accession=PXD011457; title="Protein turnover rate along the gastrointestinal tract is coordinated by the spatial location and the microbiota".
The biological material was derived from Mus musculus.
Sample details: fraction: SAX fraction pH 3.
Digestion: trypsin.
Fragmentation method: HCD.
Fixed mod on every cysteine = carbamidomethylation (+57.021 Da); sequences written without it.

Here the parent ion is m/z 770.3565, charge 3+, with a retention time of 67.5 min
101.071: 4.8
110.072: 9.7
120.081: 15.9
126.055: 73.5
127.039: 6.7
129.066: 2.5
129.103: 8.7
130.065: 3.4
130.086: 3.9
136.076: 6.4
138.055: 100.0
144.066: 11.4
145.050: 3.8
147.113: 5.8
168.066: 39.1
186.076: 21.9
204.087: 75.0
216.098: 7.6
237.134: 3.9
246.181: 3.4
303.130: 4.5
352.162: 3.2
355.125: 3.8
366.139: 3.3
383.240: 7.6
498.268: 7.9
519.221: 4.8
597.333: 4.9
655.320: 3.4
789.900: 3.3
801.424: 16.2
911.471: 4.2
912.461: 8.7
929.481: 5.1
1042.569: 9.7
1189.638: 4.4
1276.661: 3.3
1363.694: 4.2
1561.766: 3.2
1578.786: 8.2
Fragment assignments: none
Candidate: unknown